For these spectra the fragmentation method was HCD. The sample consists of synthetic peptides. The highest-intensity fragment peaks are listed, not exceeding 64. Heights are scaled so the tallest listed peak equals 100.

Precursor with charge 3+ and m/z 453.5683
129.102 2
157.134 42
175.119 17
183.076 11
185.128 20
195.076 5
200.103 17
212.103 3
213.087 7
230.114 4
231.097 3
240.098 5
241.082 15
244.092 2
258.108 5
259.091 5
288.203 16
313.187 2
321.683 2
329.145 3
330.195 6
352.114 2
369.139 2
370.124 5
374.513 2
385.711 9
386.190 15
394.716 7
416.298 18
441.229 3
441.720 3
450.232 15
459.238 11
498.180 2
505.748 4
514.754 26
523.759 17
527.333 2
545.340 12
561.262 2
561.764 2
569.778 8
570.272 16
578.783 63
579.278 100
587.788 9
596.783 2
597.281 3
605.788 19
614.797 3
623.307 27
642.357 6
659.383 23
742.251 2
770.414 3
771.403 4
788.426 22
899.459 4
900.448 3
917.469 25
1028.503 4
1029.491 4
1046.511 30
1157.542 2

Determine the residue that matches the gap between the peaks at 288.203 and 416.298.
Spacing 128.095 -> lysine (K), residue mass 128.095.

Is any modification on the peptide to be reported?
None.

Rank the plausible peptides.
1) LAQEEENEKLR, near certain, 99%

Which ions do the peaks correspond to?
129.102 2 unknown
157.134 42 a2+
175.119 17 y1+
183.076 11 unknown
185.128 20 b2+
195.076 5 unknown
200.103 17 int. AQ
212.103 3 unknown
213.087 7 unknown
230.114 4 int. QE-CO
231.097 3 int. EE-CO
240.098 5 int. QE-H2O
241.082 15 int. EE-H2O
244.092 2 int. EN
258.108 5 int. QE
259.091 5 int. EE
288.203 16 y2+
313.187 2 b3+
321.683 2 y5-NH3++
329.145 3 int. AQE
330.195 6 y5++
352.114 2 unknown
369.139 2 unknown
370.124 5 unknown
374.513 2 unknown
385.711 9 y6-H2O++
386.190 15 unknown
394.716 7 y6++
416.298 18 y3+
441.229 3 unknown
441.720 3 unknown
450.232 15 y7-H2O++
459.238 11 y7++
498.180 2 unknown
505.748 4 unknown
514.754 26 y8-H2O++
523.759 17 y8++
527.333 2 y4-H2O+
545.340 12 y4+
561.262 2 unknown
561.764 2 unknown
569.778 8 unknown
570.272 16 unknown
578.783 63 y9-H2O++
579.278 100 y9-NH3++
587.788 9 y9++
596.783 2 unknown
597.281 3 unknown
605.788 19 unknown
614.797 3 y10-NH3++
623.307 27 y10++
642.357 6 y5-NH3+
659.383 23 y5+
742.251 2 unknown
770.414 3 y6-H2O+
771.403 4 y6-NH3+
788.426 22 y6+
899.459 4 y7-H2O+
900.448 3 y7-NH3+
917.469 25 y7+
1028.503 4 y8-H2O+
1029.491 4 y8-NH3+
1046.511 30 y8+
1157.542 2 y9-NH3+

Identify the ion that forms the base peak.
What appears at m/z 579.278 is y9-NH3++, namely the last 9 residues (QEEENEKLR), charge 2+ after loss of ammonia.